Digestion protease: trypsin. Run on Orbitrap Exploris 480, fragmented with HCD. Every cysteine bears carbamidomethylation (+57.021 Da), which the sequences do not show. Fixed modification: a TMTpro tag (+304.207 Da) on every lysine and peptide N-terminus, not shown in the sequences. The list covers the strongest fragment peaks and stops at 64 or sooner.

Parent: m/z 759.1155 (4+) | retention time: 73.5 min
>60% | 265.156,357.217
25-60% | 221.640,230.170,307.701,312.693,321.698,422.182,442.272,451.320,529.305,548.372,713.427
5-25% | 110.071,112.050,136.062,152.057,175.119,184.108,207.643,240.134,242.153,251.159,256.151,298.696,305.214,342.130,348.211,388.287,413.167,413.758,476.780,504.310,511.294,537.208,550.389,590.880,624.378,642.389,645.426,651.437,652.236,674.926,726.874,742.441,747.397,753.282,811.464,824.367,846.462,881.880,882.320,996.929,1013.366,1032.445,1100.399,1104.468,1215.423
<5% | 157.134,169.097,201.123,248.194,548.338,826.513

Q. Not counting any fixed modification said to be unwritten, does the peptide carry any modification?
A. No, nothing to report.

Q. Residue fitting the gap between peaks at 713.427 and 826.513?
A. The step is 113.086; leucine or isoleucine (L/I) has residue mass 113.084 and matches it.

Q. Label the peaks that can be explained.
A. 175.119 [y1]; 422.182 [y3]; 537.208 [y4]; 652.236 [y5]; 753.282 [y6]; 882.320 [y7]; 1013.366 [y8]; 1100.399 [y9]; 1215.423 [y10]; 824.367 [y11^2]; 881.880 [y12^2]; 996.929 [y14^2]; 1032.445 [y15^2]; 1104.468 [y17^2]; 442.272 [b1]; 221.640 [b1^2]; 529.305 [b2]; 265.156 [b2^2]; 642.389 [b3]; 321.698 [b3^2]; 713.427 [b4]; 357.217 [b4^2]; 826.513 [b5]; 413.758 [b5^2]; 511.294 [b2-H2O]; 256.151 [b2-H2O^2]; 624.378 [b3-H2O]; 312.693 [b3-H2O^2]; 348.211 [b4-H2O^2]; 476.780 [b7-H2O^2]; 201.123 [int. SL]; 548.338 [int. DK]; 110.071 [Imm-H]; 305.214 [whole tag]

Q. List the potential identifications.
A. HSLALGSATEDKDSMETDDCSR
How sure: very strong, 99%
Looks chimeric with: AQNEVGSDTCVCTVK [z=3] - 451.320 [y1]; 504.310 [b2]; 550.389 [y2]; 651.437 [y3]; 747.397 [b4]; 811.464 [y4]; 846.462 [b5]